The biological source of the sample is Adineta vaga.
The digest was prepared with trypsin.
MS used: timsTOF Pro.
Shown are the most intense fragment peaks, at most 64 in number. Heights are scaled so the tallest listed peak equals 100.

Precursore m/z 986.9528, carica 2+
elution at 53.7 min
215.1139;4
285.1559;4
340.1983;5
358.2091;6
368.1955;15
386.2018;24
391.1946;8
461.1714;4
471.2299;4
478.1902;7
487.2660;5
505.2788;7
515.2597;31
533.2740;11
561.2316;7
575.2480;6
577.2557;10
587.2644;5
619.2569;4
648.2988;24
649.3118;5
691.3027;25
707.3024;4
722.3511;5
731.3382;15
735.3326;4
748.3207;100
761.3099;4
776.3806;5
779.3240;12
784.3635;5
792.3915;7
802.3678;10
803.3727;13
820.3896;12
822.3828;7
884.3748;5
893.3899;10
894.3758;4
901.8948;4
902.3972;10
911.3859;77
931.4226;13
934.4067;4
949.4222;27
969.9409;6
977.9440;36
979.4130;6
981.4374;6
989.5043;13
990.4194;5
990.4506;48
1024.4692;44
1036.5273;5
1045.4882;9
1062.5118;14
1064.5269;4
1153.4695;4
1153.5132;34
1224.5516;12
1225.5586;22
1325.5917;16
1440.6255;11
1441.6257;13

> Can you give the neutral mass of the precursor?
It comes to 1971.891 Da, via (m/z − 1.00728) × 2.

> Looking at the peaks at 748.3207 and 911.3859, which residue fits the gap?
The separation is 163.0652, consistent with tyrosine (Y) at residue mass 163.0633.

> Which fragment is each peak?
391.1946 = y3 +SER; 577.2557 = y5 +GE; 691.3027 = y6 +N; 748.3207 = y7 +G; 911.3859 = y8 +Y; 1024.4692 = y9 +I; 1153.5132 = y10 +E; 1224.5516 = y11 +A; 1325.5917 = y12 +T; 1440.6255 = y13 +D; 901.8948 = y16++ +NTF; 285.1559 = b3 +GIN; 386.2018 = b4 +T; 533.2740 = b5 +F; 648.2988 = b6 +D; 820.3896 = b8 +TA; 949.4222 = b9 +E; 1062.5118 = b10 +I; 1225.5586 = b11 +Y; 368.1955 = b4-H2O; 515.2597 = b5-H2O; 731.3382 = b7-H2O; 802.3678 = b8-H2O; 931.4226 = b9-H2O; 1045.4882 = b10-NH3; 358.2091 = a4; 505.2788 = a5; 792.3915 = a8; 977.9440 = parent-H2O++; 478.1902 = NTFD internal; 1441.6257 = y13 M+1

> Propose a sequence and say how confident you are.
GINTFDTAEIYGNGESER [firm]

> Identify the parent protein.
NADP-dependent oxidoreductase domain-containing protein (BJG266_LOCUS2497, A0A815LIQ5, Adineta steineri), residues 97 to 114 (other genes whose proteins hold it: 6).

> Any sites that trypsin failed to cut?
Zero.

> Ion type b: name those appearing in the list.
b3, b4, b5, b6, b8, b9, b10 and b11.

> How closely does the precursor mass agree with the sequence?
Since the calculated m/z is 986.9478, the error works out to +5.1 ppm.